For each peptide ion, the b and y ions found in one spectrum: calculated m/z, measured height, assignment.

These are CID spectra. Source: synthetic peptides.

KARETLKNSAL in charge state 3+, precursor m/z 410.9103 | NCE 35
550.315: 100 (b10²⁺)
551.814: 44 (y10²⁺)
350.211: 22 (b6²⁺)
132.102: 16 (y1)
471.280: 6 (b8²⁺)
516.296: 5 (y9²⁺)
514.796: 4 (b9²⁺)
699.415: 3 (b6)
203.139: 2 (y2)
414.259: 2 (b7²⁺)
485.283: 2 (b4)
746.441: 1 (y7)
645.393: 1 (y6)
373.724: 1 (y7²⁺)
243.145: 1 (b4²⁺)
293.669: 1 (b5²⁺)
323.200: 1 (y6²⁺)
827.510: 1 (b7)
290.171: 1 (y3)
586.331: 1 (b5)
875.483: 1 (y8)
200.139: 1 (b2)
404.214: 1 (y4)
438.245: 1 (y8²⁺)
266.658: 1 (y5²⁺)
941.553: 1 (b8)

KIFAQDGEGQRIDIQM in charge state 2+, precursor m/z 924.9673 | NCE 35
1146.557: 100 (y10)
850.442: 62 (b15²⁺)
703.377: 60 (b6)
729.870: 56 (b13²⁺)
786.412: 40 (b14²⁺)
960.493: 33 (y8)
1261.584: 26 (y11)
1458.734: 21 (b13)
889.441: 20 (b8)
1460.680: 19 (y13)
775.413: 18 (y6)
1607.748: 17 (y14)
1389.643: 12 (y12)
1571.818: 11 (b14)
1230.623: 9 (b11)
903.472: 9 (y7)
1074.521: 9 (b10)
1343.707: 8 (b12)
695.325: 7 (y12²⁺)
672.357: 6 (b12²⁺)
760.399: 6 (b7)
1089.536: 6 (y9)
460.292: 4 (b4)
804.378: 4 (y14²⁺)
391.201: 4 (y3)
588.350: 4 (b5)
1720.832: 3 (y15)
615.815: 3 (b11²⁺)
389.255: 3 (b3)
631.296: 2 (y11²⁺)
946.463: 2 (b9)
619.312: 2 (y5)
445.224: 2 (b8²⁺)
278.117: 1 (y2)
545.271: 1 (y9²⁺)
506.228: 1 (y4)

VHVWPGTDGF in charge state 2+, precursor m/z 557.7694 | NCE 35
593.257: 100 (y6)
522.282: 96 (b4)
475.230: 20 (b9²⁺)
949.453: 19 (b9)
336.203: 17 (b3)
892.431: 10 (b8)
777.404: 10 (b7)
779.336: 9 (y7)
166.086: 7 (y1)
223.108: 7 (y2)
496.204: 6 (y5)
619.335: 5 (b5)
237.135: 5 (b2)
338.135: 4 (y3)
676.357: 3 (b6)
439.182: 3 (y4)
508.235: 2 (y9²⁺)
878.404: 1 (y8)
310.171: 1 (b5²⁺)
389.206: 1 (b7²⁺)
446.719: 1 (b8²⁺)
1015.463: 1 (y9)

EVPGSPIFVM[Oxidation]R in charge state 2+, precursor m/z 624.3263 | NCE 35
510.271: 100 (y9²⁺)
778.428: 6 (y6)
1019.534: 3 (y9)
568.291: 2 (y4)
470.225: 1 (b5)
322.154: 1 (y2)
229.118: 1 (b2)
421.223: 1 (y3)
865.460: 1 (y7)
922.482: 1 (y8)
559.805: 1 (y10²⁺)
1073.534: 1 (b10)
433.234: 1 (y7²⁺)
389.718: 1 (y6²⁺)
681.375: 1 (y5)
926.498: 1 (b9)
567.277: 1 (b6)
680.361: 1 (b7)
827.430: 1 (b8)
383.193: 1 (b4)
326.171: 1 (b3)
175.119: 1 (y1)

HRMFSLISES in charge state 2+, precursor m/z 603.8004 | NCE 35
551.279: 100 (b9²⁺)
885.476: 66 (b7)
443.242: 36 (b7²⁺)
486.758: 32 (b8²⁺)
772.392: 22 (b6)
572.276: 20 (b4)
972.508: 11 (b8)
322.124: 10 (y3)
386.700: 6 (b6²⁺)
659.308: 5 (b5)
435.209: 4 (y4)
294.167: 4 (b2)
235.092: 4 (y2)
548.293: 3 (y5)
635.325: 3 (y6)
425.208: 3 (b3)
782.393: 2 (y7)
913.434: 2 (y8)
330.158: 2 (b5²⁺)
1069.535: 1 (y9)
1101.551: 1 (b9)

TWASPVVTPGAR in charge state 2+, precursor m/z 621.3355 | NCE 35
796.468: 100 (y8)
954.537: 61 (y10)
883.500: 37 (y9)
288.134: 37 (b2)
446.203: 32 (b4)
501.278: 26 (y5)
400.230: 22 (y4)
359.171: 15 (b3)
741.393: 13 (b7)
600.346: 10 (y6)
842.441: 10 (b8)
442.253: 5 (y9²⁺)
398.737: 5 (y8²⁺)
642.325: 4 (b6)
699.415: 3 (y7)
570.812: 2 (y11²⁺)
543.256: 1 (b5)
1067.552: 1 (b11)
477.772: 1 (y10²⁺)
303.178: 1 (y3)
996.515: 1 (b10)
939.493: 1 (b9)
246.156: 1 (y2)
175.119: 1 (y1)

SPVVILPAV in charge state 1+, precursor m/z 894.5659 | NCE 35
609.397: 100 (b6)
496.313: 38 (b5)
777.487: 9 (b8)
383.229: 8 (b4)
399.260: 5 (y4)
706.450: 3 (b7)
286.176: 3 (y3)
284.160: 2 (b3)
512.344: 2 (y5)
611.413: 1 (y6)
710.481: 1 (y7)
807.534: 1 (y8)

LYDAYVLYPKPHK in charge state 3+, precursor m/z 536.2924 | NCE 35
665.861: 100 (y11²⁺)
747.393: 18 (y12²⁺)
277.155: 12 (b2)
608.348: 5 (y10²⁺)
572.829: 5 (y9²⁺)
392.182: 3 (b3)
385.221: 3 (y6²⁺)
491.298: 2 (y8²⁺)
838.435: 2 (b7)
606.372: 2 (y5)
463.219: 1 (b4)
509.319: 1 (y4)
730.882: 1 (b12²⁺)
725.350: 1 (b6)
769.436: 1 (y6)
626.282: 1 (b5)
882.520: 1 (y7)
381.224: 1 (y3)
303.690: 1 (y5²⁺)
981.588: 1 (y8)
191.116: 1 (y3²⁺)
613.826: 1 (b10²⁺)
1001.498: 1 (b8)
662.353: 1 (b11²⁺)
284.172: 1 (y2)
255.163: 1 (y4²⁺)
1098.551: 1 (b9)
1144.651: 1 (y9)

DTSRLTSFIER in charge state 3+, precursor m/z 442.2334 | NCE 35
554.809: 100 (y9²⁺)
417.246: 55 (y3)
337.677: 45 (b6²⁺)
651.346: 38 (y5)
564.314: 26 (y4)
304.114: 25 (b3)
304.162: 25 (y2)
282.661: 25 (y4²⁺)
326.177: 24 (y5²⁺)
217.082: 22 (b2)
511.269: 21 (b9²⁺)
511.293: 21 (y8²⁺)
454.727: 18 (b8²⁺)
674.347: 13 (b6)
433.243: 12 (y7²⁺)
381.193: 8 (b7²⁺)
761.379: 7 (b7)
573.299: 7 (b5)
209.126: 7 (y3²⁺)
376.701: 6 (y6²⁺)
175.119: 5 (y1)
287.153: 5 (b5²⁺)
908.447: 4 (b8)
575.791: 4 (b10²⁺)
752.394: 3 (y6)
460.215: 2 (b4)
865.478: 1 (y7)
605.333: 1 (y10²⁺)

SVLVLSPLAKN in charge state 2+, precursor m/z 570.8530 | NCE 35
629.362: 100 (y6)
742.446: 78 (y7)
512.344: 63 (b5)
1008.645: 52 (b10)
477.803: 49 (y9²⁺)
399.260: 46 (b4)
542.330: 44 (y5)
880.550: 40 (b9)
300.192: 39 (b3)
841.514: 39 (y8)
954.598: 30 (y9)
261.156: 22 (y2)
599.376: 21 (b6)
187.108: 12 (b2)
332.193: 11 (y3)
809.513: 9 (b8)
504.826: 6 (b10²⁺)
421.261: 2 (y8²⁺)
527.337: 1 (y10²⁺)
445.277: 1 (y4)
696.429: 1 (b7)
315.184: 1 (y6²⁺)

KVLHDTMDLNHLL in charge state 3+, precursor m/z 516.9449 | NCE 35
652.824: 100 (b11²⁺)
724.399: 81 (y6)
413.218: 62 (b7²⁺)
710.866: 60 (y12²⁺)
709.366: 53 (b12²⁺)
347.698: 44 (b6²⁺)
470.731: 41 (b8²⁺)
609.372: 35 (y5)
496.288: 34 (y4)
855.439: 30 (y7)
661.332: 25 (y11²⁺)
593.341: 24 (b5)
478.314: 22 (b4)
297.174: 22 (b5²⁺)
527.273: 21 (b9²⁺)
604.790: 21 (y10²⁺)
245.186: 15 (y2)
584.295: 14 (b10²⁺)
956.487: 11 (y8)
382.245: 11 (y3)
428.223: 10 (y7²⁺)
694.388: 9 (b6)
940.456: 6 (b8)
362.703: 6 (y6²⁺)
825.429: 6 (b7)
239.660: 5 (b4²⁺)
305.190: 4 (y5²⁺)
341.255: 4 (b3)
1071.514: 4 (y9)
536.261: 3 (y9²⁺)
1167.583: 2 (b10)
1053.540: 2 (b9)
228.171: 1 (b2)
171.131: 1 (b3²⁺)
248.648: 1 (y4²⁺)
1208.573: 1 (y10)

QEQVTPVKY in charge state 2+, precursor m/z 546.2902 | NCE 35
506.297: 100 (y4)
455.753: 66 (b8²⁺)
607.345: 46 (y5)
310.176: 25 (y2)
782.404: 22 (b7)
586.283: 14 (b5)
706.413: 10 (y6)
182.081: 9 (y1)
834.472: 9 (y7)
485.235: 7 (b4)
258.108: 5 (b2)
386.167: 5 (b3)
910.499: 4 (b8)
409.245: 4 (y3)
417.740: 2 (y7²⁺)
683.336: 1 (b6)
963.515: 1 (y8)
482.261: 1 (y8²⁺)

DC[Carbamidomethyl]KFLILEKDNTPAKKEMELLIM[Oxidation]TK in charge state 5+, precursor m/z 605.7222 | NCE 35
688.848: 100 (b11²⁺)
508.280: 60 (y4)
750.069: 59 (y19³⁺)
621.364: 50 (y5)
764.385: 38 (b19³⁺)
774.430: 38 (y13²⁺)
588.320: 34 (y15³⁺)
712.374: 32 (y18³⁺)
664.312: 30 (b5)
734.448: 30 (y6)
777.396: 29 (b6)
725.904: 28 (y12²⁺)
669.360: 28 (y17³⁺)
787.764: 25 (y20³⁺)
787.898: 25 (b13²⁺)
721.371: 23 (b18³⁺)
739.371: 22 (b12²⁺)
574.313: 21 (b9²⁺)
802.080: 21 (b20³⁺)
551.228: 16 (b4)
626.338: 15 (y10²⁺)
626.662: 15 (y16³⁺)
631.826: 14 (b10²⁺)
395.196: 14 (y3)
549.280: 14 (b14³⁺)
516.623: 11 (y13³⁺)
634.677: 11 (b16³⁺)
825.458: 10 (y21³⁺)
690.385: 9 (y11²⁺)
839.775: 9 (b21³⁺)
510.265: 9 (b8²⁺)
459.567: 8 (b11³⁺)
874.481: 8 (y22³⁺)
863.491: 8 (y7)
311.186: 8 (y5²⁺)
493.250: 7 (b12³⁺)
276.065: 7 (b2)
276.118: 7 (b4²⁺)
484.272: 7 (y12³⁺)
823.416: 6 (b14²⁺)
824.954: 6 (y14²⁺)
550.305: 6 (y14³⁺)
389.202: 5 (b6²⁺)
890.480: 5 (b7)
432.249: 4 (y7²⁺)
248.160: 4 (y2)
460.593: 4 (y11³⁺)
1019.523: 4 (b8)
404.160: 4 (b3)
367.728: 3 (y6²⁺)
877.469: 3 (b22³⁺)
383.211: 3 (b9³⁺)
994.531: 3 (y8)
497.769: 2 (y8²⁺)
939.489: 2 (y16²⁺)
951.511: 2 (b16²⁺)
887.464: 2 (b15²⁺)
1003.537: 2 (y17²⁺)
926.481: 2 (b23³⁺)
1123.574: 2 (y9)
254.644: 2 (y4²⁺)
421.553: 1 (b10³⁺)
1124.600: 1 (y19²⁺)
1081.553: 1 (b18²⁺)
960.164: 1 (b24³⁺)
970.523: 1 (y24³⁺)
198.102: 1 (y3²⁺)
1068.058: 1 (y18²⁺)
1146.074: 1 (b19²⁺)
1202.616: 1 (b20²⁺)
1251.669: 1 (y10)
1147.618: 1 (b9)
1477.736: 1 (b12)
1262.645: 1 (b10)
1237.684: 1 (y21²⁺)
1259.158: 1 (b21²⁺)
1181.142: 1 (y20²⁺)
1375.266: 1 (y23²⁺)
1376.688: 1 (b11)